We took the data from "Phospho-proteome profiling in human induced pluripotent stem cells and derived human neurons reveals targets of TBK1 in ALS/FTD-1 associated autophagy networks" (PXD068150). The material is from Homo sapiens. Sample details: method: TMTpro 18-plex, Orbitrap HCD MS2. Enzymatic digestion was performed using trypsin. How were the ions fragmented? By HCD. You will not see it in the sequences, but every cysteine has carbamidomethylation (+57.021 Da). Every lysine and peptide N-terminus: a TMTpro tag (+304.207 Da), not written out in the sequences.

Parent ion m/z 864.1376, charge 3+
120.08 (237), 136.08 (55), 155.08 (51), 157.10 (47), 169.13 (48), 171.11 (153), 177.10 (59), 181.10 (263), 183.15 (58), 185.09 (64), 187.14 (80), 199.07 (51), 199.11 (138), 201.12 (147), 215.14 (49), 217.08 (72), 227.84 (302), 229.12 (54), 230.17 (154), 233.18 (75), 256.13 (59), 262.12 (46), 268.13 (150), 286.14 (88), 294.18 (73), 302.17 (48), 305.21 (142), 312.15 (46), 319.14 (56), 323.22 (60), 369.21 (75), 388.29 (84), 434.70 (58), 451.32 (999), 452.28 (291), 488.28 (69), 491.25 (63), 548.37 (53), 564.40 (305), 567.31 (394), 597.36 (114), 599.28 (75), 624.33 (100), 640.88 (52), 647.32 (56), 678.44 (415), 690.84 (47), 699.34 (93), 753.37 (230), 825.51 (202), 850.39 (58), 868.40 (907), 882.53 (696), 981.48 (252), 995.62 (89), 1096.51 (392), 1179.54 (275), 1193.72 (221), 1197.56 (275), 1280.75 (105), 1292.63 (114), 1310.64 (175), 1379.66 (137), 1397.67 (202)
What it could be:
* FN[Deamidated]GEDIDTISPTLGFNIK	99%
Modified residues: deamidation on N2; Chemical formula: C105[13C]14H186N22[15N]4O37; Monoisotopic mass: 2589.3823 Da; Error: +3.3 ppm; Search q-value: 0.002; From protein: ADP-ribosylation factor-like protein 2 (ARL2, P36404); Measured neutral mass: 2589.391 Da
Explained peaks:
120.08 imm. F
157.10 internal SP-CO
171.11 internal LG
181.10 internal PT-H2O
185.09 internal SP
187.14 internal TI-CO
199.07 internal DT-H2O
199.11 internal PT
201.12 internal IS
215.14 internal TI
217.08 internal DT
229.12 internal DI
262.12 internal FN
268.13 internal SPT-H2O
286.14 internal SPT
302.17 internal TIS
305.21 whole tag
319.14 internal GFN
369.21 internal PTLG
451.32 y1
452.28 b1
564.40 y2
567.31 b2
597.36 y8++
624.33 b3
640.88 y9++
678.44 y3
753.37 b4
825.51 y4
850.39 b5-H2O
868.40 b5
882.53 y5
981.48 b6
995.62 y6
1096.51 b7
1179.54 b8-H2O
1193.72 y8
1197.56 b8
1280.75 y9
1292.63 b9-H2O
1310.64 b9
1379.66 b10-H2O
1397.67 b10